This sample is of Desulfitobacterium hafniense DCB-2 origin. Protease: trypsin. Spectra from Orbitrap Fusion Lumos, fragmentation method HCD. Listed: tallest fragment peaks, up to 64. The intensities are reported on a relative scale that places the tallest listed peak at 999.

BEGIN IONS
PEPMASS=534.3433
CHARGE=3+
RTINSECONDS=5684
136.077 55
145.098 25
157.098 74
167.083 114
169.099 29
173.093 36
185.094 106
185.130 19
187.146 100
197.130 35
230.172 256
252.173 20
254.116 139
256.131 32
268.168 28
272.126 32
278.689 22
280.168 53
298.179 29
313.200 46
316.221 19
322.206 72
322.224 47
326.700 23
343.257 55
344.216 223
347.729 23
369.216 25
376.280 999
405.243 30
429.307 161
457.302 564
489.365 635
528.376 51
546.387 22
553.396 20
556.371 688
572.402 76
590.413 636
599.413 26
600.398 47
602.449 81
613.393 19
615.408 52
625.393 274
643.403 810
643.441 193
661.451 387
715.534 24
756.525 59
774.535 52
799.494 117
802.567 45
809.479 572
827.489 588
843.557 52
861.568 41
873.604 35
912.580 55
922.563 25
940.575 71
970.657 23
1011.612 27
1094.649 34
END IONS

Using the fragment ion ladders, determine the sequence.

For precursor m/z 534.3433 and charge 3+: neutral mass 1600.008 Da.

Here is the y series, read from the C-terminus and starting from water plus a proton (19.018):
y1 376.280: +357.262 = K(+229.16)
y2 489.365: +113.085 = L/I
y3 590.413: +101.048 = T
y4 661.451: +71.038 = A
y5 774.535: +113.084 = L/I
y6 861.568: +87.033 = S
Difference between MH+ and the last y ion: 739.45 = a gap, left open

Here is the b series, read from the N-terminus and starting from a proton (1.007):
b1 344.216: +343.209 = N with the terminal +229.16
b2 457.302: +113.086 = L/I
b3 556.371: +99.069 = V
b4 643.403: +87.032 = S
b6 827.489: +184.086 = a gap that may be P + S (this step gives no order)
b7 940.575: +113.086 = L/I
b8 1011.612: +71.037 = A
The whole peptide (MH+ - H2O) lies 571.39 above the last b ion, matching a gap, left open

Across the two ladders, b 643.403 to the complement of y 861.568: 97.05 = P

Record: peptide (tmt)-NIVSPSLATLK(tmt), matched; mass 1599.997 Da, calculated. Caveat: nothing in these steps tells L from I.

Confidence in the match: 0.99
Peak identities: {"145.10": "internal AT-CO", "157.10": "internal SP-CO", "167.08": "internal SP-H2O", "173.09": "internal AT", "185.09": "internal SP", "185.13": "internal LA", "230.17": "whole tag", "254.12": "internal SPS-H2O", "272.13": "internal SPS", "280.17": "internal PSL-H2O", "298.18": "internal PSL", "316.22": "a1", "322.22": "y4-H2O 2+", "344.22": "b1", "369.22": "internal PSLA", "376.28": "y1", "429.31": "a2", "457.30": "b2", "489.37": "y2", "528.38": "a3", "556.37": "b3", "572.40": "y3-H2O", "590.41": "y3", "615.41": "a4", "625.39": "b4-H2O", "643.40": "b4", "643.44": "y4-H2O", "661.45": "y4", "756.53": "y5-H2O", "774.54": "y5", "799.49": "a6", "809.48": "b6-H2O", "827.49": "b6", "843.56": "y6-H2O", "861.57": "y6", "912.58": "a7", "922.56": "b7-H2O", "940.58": "b7", "1011.61": "b8", "1094.65": "b9-H2O"}